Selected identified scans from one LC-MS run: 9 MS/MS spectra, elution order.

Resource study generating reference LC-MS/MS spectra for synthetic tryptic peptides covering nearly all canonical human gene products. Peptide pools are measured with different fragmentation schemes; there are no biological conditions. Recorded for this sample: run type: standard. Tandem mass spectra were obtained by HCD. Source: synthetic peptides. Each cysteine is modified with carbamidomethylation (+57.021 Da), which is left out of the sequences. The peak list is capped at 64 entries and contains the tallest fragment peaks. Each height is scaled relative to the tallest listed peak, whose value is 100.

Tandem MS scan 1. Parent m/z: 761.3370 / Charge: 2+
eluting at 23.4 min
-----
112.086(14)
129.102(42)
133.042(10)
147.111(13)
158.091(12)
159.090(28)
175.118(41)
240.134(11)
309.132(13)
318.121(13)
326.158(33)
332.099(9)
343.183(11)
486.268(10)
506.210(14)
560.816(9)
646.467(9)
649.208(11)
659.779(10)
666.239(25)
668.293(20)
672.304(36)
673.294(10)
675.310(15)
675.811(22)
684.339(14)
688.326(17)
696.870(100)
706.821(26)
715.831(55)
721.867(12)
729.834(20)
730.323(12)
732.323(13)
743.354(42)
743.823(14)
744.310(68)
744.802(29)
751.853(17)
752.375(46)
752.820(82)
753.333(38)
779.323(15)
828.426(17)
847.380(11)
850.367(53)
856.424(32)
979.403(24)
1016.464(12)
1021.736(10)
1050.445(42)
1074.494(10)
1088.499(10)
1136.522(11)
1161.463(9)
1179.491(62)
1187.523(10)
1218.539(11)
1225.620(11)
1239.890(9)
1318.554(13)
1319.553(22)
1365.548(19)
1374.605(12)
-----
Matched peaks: 175.118 y1+ | 506.210 y5+ | 666.239 y6+ | 779.323 y7+ | 850.367 y8+ | 979.403 y9+ | 1050.445 y10+ | 1179.491 y11+ | 668.293 y12++ | 343.183 b2+ | 672.304 b5+ | 743.354 b6+ | 856.424 b7+ | 1016.464 b8+ | 1187.523 b11+ | 158.091 y1-NH3+ | 318.121 y2-NH3+ | 649.208 y6-NH3+ | 1161.463 y11-H2O+ | 1318.554 y12-NH3+ | 659.779 y12-NH3++ | 326.158 b2-NH3+ | 752.820 precursor-NH3++ | 332.099 int(CGGG) | 112.086 imm(R-NH3) | 133.042 imm(C(cam)) | 159.090 imm(W)
Peptide call: WREAEALCGGGCR
Posterior probability: 99%

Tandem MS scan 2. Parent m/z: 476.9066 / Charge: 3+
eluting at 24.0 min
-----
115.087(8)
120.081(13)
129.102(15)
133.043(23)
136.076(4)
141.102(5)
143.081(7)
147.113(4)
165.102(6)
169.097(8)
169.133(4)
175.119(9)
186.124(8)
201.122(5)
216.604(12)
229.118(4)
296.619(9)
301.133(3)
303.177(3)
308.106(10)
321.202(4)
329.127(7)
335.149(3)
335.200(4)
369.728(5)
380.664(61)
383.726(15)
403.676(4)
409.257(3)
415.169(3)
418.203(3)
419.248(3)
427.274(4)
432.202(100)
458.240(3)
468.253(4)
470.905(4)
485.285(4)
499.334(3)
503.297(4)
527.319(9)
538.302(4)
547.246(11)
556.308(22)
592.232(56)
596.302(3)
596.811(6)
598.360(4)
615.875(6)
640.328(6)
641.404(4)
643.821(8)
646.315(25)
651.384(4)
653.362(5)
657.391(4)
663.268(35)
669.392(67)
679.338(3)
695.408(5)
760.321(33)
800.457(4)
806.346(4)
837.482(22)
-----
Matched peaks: 175.119 y1+ | 335.149 y2+ | 432.202 y3+ | 216.604 y3++ | 592.232 y4+ | 296.619 y4++ | 663.268 y5+ | 760.321 y6+ | 380.664 y6++ | 643.821 y11++ | 679.338 y12++ | 143.081 b2+ | 556.308 b6+ | 669.392 b7+ | 335.200 b7++ | 383.726 b8++ | 837.482 b9+ | 419.248 b9++ | 409.257 b5-H2O+ | 538.302 b6-H2O+ | 651.384 b7-H2O+ | 115.087 a2+ | 470.905 precursor-H2O+++ | 141.102 int(PA-CO) | 169.097 int(PA) | 186.124 int(GK) | 201.122 int(VE-CO) | 229.118 int(VE) | 329.127 int(PAC) | 133.043 imm(C(cam))
Peptide call: AAGKVELPACPCR
Posterior probability: 99%

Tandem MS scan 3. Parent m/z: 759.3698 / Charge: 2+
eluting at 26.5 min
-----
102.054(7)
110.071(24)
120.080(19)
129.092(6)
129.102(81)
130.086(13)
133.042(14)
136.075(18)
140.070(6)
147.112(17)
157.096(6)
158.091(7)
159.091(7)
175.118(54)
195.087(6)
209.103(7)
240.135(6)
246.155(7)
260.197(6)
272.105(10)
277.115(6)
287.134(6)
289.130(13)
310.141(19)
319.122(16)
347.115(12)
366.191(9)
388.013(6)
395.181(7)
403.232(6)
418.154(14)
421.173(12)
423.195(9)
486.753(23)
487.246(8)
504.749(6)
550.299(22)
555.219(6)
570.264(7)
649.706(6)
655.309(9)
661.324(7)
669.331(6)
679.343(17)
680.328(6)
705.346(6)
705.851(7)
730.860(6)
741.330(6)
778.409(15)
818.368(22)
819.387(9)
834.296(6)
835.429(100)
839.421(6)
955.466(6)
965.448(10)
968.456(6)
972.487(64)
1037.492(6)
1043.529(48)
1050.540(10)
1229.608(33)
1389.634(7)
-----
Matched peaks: 175.118 y1+ | 403.232 y3+ | 550.299 y4+ | 679.343 y5+ | 778.409 y6+ | 835.429 y7+ | 972.487 y8+ | 486.753 y8++ | 1043.529 y9+ | 1229.608 y10+ | 1389.634 y11+ | 289.130 b2+ | 968.456 b8+ | 158.091 y1-NH3+ | 287.134 y2-NH3+ | 661.324 y5-H2O+ | 955.466 y8-NH3+ | 272.105 b2-NH3+ | 129.102 int(GV-CO) | 157.096 int(GV) | 195.087 int(HG) | 209.103 int(AH) | 319.122 int(CW-CO) | 347.115 int(CW) | 395.181 int(WAH) | 418.154 int(CWA) | 102.054 imm(E) | 110.071 imm(H) | 120.080 imm(F) | 133.042 imm(C(cam)) | 159.091 imm(W)
Peptide call: KCWAHGVEFVER
Posterior probability: 99%

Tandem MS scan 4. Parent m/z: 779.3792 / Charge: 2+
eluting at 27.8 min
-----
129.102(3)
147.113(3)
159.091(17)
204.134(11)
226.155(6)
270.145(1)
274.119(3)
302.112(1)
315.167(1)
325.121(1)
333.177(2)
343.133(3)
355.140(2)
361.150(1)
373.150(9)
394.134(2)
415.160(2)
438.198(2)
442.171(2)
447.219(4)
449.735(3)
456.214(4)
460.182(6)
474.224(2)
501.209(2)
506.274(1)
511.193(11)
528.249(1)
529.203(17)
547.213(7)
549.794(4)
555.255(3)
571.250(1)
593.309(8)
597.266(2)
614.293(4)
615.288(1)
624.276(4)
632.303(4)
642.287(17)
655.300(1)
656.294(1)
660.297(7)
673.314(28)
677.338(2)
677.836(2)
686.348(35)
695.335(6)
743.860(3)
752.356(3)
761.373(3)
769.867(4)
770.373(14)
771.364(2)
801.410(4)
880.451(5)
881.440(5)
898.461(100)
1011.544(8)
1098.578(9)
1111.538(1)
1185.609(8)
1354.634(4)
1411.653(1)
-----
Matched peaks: 147.113 y1+ | 204.134 y2+ | 333.177 y3+ | 447.219 y4+ | 673.314 y6+ | 801.410 y7+ | 898.461 y8+ | 449.735 y8++ | 1011.544 y9+ | 506.274 y9++ | 1098.578 y10+ | 549.794 y10++ | 1185.609 y11+ | 593.309 y11++ | 686.348 y12++ | 743.860 y13++ | 373.150 b3+ | 460.182 b4+ | 547.213 b5+ | 660.297 b6+ | 1111.538 b10+ | 1354.634 b12+ | 1411.653 b13+ | 129.102 y1-H2O+ | 315.167 y3-H2O+ | 655.300 y6-H2O+ | 656.294 y6-NH3+ | 880.451 y8-H2O+ | 881.440 y8-NH3+ | 677.338 y12-H2O++ | 677.836 y12-NH3++ | 355.140 b3-H2O+ | 442.171 b4-H2O+ | 529.203 b5-H2O+ | 642.287 b6-H2O+ | 632.303 a6+ | 770.373 precursor-H2O++ | 226.155 int(PK) | 274.119 int(WS) | 302.112 int(DW) | 361.150 int(WSS) | 695.335 int(PKPENE) | 159.091 imm(W)
Peptide call: ADWSSIPKPENEGK
Posterior probability: 99%

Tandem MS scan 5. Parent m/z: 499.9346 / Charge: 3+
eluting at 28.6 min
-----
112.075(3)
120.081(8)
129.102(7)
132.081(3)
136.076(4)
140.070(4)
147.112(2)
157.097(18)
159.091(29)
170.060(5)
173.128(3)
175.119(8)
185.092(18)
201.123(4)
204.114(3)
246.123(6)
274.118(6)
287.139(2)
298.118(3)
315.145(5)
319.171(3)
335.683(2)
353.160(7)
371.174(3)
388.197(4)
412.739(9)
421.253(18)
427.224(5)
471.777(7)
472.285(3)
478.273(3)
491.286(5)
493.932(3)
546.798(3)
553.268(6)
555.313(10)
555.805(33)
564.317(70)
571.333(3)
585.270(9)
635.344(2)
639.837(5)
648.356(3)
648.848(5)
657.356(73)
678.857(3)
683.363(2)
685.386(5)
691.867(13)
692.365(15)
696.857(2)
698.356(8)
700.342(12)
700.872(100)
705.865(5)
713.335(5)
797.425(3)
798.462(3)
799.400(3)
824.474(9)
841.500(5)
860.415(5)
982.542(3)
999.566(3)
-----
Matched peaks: 175.119 y1+ | 319.171 y3+ | 841.500 y8+ | 421.253 y8++ | 471.777 y9++ | 999.566 y10+ | 564.317 y11++ | 657.356 y12++ | 700.872 y13++ | 185.092 b2+ | 371.174 b3+ | 571.333 y5-NH3+ | 824.474 y8-NH3+ | 412.739 y8-NH3++ | 982.542 y10-NH3+ | 491.286 y10-H2O++ | 555.313 y11-H2O++ | 555.805 y11-NH3++ | 648.356 y12-H2O++ | 648.848 y12-NH3++ | 691.867 y13-H2O++ | 692.365 y13-NH3++ | 353.160 b3-H2O+ | 157.097 a2+ | 493.932 precursor-H2O+++ | 246.123 int(SW-CO) | 274.118 int(SW) | 315.145 int(WQ) | 159.091 imm(W)
Peptide call: PSWQGTPGVLRGSR
Posterior probability: 99%

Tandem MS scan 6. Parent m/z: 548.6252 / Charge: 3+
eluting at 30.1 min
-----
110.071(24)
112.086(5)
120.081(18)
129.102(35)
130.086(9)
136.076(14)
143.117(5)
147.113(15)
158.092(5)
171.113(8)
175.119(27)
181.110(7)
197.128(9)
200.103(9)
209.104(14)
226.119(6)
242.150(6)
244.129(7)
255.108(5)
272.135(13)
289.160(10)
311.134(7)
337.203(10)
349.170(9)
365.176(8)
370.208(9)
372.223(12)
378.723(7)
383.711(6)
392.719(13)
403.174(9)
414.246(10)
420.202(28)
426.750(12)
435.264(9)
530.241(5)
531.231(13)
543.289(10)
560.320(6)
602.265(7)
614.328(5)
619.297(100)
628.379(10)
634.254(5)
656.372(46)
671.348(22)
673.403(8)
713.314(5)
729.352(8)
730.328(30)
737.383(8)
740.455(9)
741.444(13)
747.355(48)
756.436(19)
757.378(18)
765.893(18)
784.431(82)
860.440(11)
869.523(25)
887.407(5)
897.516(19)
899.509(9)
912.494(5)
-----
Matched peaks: 175.119 y1+ | 289.160 y2+ | 420.202 y3+ | 619.297 y5+ | 747.355 y6+ | 860.440 y7+ | 737.383 y12++ | 765.893 y13++ | 171.113 b2+ | 414.246 b4+ | 656.372 b6+ | 784.431 b7+ | 392.719 b7++ | 897.516 b8+ | 158.092 y1-NH3+ | 272.135 y2-NH3+ | 403.174 y3-NH3+ | 531.231 y4-NH3+ | 602.265 y5-NH3+ | 730.328 y6-NH3+ | 757.378 y13-NH3++ | 383.711 b7-H2O++ | 143.117 a2+ | 628.379 a6+ | 756.436 a7+ | 869.523 a8+ | 200.103 int(QA) | 242.150 int(QL) | 370.208 int(QLQ) | 112.086 imm(R-NH3)
Peptide call: LGSRLEQLQAQMNR
Posterior probability: 99%

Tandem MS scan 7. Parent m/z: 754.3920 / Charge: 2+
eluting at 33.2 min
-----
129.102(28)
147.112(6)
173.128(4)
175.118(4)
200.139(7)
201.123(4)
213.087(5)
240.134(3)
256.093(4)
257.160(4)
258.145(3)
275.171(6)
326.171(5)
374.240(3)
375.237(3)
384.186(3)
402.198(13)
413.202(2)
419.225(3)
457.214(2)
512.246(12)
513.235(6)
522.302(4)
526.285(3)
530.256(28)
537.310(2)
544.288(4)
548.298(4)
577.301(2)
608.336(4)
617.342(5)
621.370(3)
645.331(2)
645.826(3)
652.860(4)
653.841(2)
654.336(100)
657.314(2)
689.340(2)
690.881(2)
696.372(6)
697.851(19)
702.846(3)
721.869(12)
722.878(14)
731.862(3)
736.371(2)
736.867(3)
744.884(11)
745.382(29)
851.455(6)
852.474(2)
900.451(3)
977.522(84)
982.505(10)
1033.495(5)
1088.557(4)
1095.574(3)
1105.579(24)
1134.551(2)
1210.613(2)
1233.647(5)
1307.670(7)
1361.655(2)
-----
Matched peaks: 147.112 y1+ | 275.171 y2+ | 374.240 y3+ | 537.310 y4+ | 608.336 y5+ | 851.455 y7+ | 982.505 y8+ | 1095.574 y9+ | 548.298 y9++ | 1210.613 y10+ | 1307.670 y11+ | 654.336 y11++ | 697.851 y12++ | 201.123 b2+ | 413.202 b4+ | 526.285 b5+ | 900.451 b8+ | 1134.551 b10+ | 1361.655 b12+ | 129.102 y1-H2O+ | 257.160 y2-H2O+ | 258.145 y2-NH3+ | 645.331 y11-H2O++ | 645.826 y11-NH3++ | 689.340 y12-NH3++ | 173.128 a2+ | 745.382 precursor-H2O++ | 213.087 int(PD) | 326.171 int(PDI) | 457.214 int(PDIM)
Peptide call: LSPDIMKDAYVQK
Posterior probability: 99%

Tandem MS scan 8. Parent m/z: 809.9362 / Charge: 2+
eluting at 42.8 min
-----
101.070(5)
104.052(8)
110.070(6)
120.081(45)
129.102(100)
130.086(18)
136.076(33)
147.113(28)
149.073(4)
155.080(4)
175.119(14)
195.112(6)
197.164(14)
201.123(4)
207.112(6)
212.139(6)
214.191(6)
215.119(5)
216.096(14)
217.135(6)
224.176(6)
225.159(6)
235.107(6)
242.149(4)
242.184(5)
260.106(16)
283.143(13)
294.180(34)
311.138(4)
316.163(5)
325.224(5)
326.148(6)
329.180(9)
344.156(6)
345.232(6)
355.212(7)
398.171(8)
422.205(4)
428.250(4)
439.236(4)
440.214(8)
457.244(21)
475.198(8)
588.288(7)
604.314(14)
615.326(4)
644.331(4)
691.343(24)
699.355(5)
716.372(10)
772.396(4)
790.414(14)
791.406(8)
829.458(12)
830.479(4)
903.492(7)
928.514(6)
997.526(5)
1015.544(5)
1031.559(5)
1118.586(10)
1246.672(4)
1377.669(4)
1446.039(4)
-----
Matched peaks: 147.113 y1+ | 294.180 y2+ | 457.244 y3+ | 604.314 y4+ | 691.343 y5+ | 790.414 y6+ | 903.492 y7+ | 1031.559 y8+ | 1118.586 y9+ | 1377.669 y11+ | 242.184 b2+ | 716.372 b6+ | 829.458 b7+ | 928.514 b8+ | 1015.544 b9+ | 129.102 y1-H2O+ | 130.086 y1-NH3+ | 439.236 y3-H2O+ | 440.214 y3-NH3+ | 772.396 y6-H2O+ | 224.176 b2-H2O+ | 225.159 b2-NH3+ | 355.212 b3-H2O+ | 699.355 b6-NH3+ | 214.191 a2+ | 345.232 a3+ | 207.112 int(SF-CO) | 216.096 int(QS) | 235.107 int(SF) | 242.149 int(QI) | 260.106 int(MQ) | 283.143 int(FY-CO) | 311.138 int(FY) | 326.148 int(QSQ-H2O) | 329.180 int(SQI) | 344.156 int(QSQ) | 398.171 int(SFY) | 428.250 int(SQIV) | 475.198 int(MQSQ) | 101.070 imm(Q) | 104.052 imm(M) | 120.081 imm(F) | 136.076 imm(Y)
Peptide call: KIMQSQIVSFYFK
Posterior probability: 99%

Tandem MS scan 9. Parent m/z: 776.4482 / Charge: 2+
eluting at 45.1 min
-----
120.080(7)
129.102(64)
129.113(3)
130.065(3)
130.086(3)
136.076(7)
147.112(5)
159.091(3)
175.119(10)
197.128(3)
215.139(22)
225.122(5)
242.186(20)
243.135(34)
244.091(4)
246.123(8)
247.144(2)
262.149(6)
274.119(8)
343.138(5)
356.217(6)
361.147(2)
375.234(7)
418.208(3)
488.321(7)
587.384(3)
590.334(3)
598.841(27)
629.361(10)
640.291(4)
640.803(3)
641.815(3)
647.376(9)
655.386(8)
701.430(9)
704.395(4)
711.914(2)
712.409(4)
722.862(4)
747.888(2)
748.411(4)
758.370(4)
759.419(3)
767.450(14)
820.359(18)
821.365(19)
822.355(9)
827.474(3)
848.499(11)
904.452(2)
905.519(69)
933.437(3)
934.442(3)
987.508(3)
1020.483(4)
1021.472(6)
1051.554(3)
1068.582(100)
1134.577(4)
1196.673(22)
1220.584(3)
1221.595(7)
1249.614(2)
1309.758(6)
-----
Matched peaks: 175.119 y1+ | 262.149 y2+ | 375.234 y3+ | 488.321 y4+ | 587.384 y5+ | 701.430 y6+ | 848.499 y7+ | 905.519 y8+ | 1068.582 y9+ | 1196.673 y10+ | 598.841 y10++ | 1309.758 y11+ | 655.386 y11++ | 243.135 b2+ | 356.217 b3+ | 647.376 b5+ | 704.395 b6+ | 1051.554 y9-NH3+ | 590.334 y10-NH3++ | 225.122 b2-H2O+ | 629.361 b5-H2O+ | 215.139 a2+ | 767.450 precursor-H2O++ | 242.186 int(LK) | 418.208 int(GFNV) | 120.080 imm(F) | 129.113 imm(R) | 136.076 imm(Y)
Peptide call: ELLKYGFNVIISR
Posterior probability: 99%